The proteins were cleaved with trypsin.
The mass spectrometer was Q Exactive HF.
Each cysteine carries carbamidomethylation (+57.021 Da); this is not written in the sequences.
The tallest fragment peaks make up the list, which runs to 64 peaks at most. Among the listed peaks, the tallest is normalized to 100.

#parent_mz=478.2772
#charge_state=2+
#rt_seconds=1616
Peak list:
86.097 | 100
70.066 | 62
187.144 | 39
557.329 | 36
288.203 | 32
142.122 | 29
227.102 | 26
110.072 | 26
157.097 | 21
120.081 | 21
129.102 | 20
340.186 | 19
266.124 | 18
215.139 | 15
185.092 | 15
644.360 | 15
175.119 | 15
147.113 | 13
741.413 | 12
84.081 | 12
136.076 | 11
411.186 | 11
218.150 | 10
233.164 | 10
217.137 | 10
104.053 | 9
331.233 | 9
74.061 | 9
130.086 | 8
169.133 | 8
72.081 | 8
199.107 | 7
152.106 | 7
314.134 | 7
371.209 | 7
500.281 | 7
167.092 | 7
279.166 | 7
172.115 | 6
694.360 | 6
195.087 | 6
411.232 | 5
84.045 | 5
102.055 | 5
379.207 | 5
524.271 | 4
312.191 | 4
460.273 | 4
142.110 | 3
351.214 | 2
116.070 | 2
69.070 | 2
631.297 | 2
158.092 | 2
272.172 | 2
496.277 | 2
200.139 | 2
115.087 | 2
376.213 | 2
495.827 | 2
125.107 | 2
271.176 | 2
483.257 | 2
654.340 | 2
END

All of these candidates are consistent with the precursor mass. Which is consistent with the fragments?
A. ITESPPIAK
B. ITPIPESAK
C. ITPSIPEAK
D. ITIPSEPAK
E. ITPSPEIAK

ITPSPEIAK, option E. Per candidate, the matched b and y ions number 6 for A, 7 for B, 9 for C, 5 for D and 12 for E.

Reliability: 0.99
Matched peaks: 147.113 -> y1 +K, 218.150 -> y2 +A, 331.233 -> y3 +I, 460.273 -> y4 +E, 557.329 -> y5 +P, 279.166 -> y5++, 644.360 -> y6 +S, 741.413 -> y7 +P, 371.209 -> y7++, 215.139 -> b2 +IT, 312.191 -> b3 +P, 496.277 -> b5 +SP, 129.102 -> y1-H2O, 130.086 -> y1-NH3, 200.139 -> y2-H2O, 187.144 -> a2, 157.097 -> internal-PS-CO, 185.092 -> internal-PS, 199.107 -> internal-TP, 227.102 -> internal-PE, 314.134 -> internal-SPE, 340.186 -> internal-PEI, 411.186 -> internal-PSPE, 524.271 -> internal-PSPEI, 70.066 -> imm(P), 74.061 -> imm(T), 84.045 -> imm(E-H2O), 84.081 -> imm(K-NH3), 86.097 -> imm(L/I), 102.055 -> imm(E)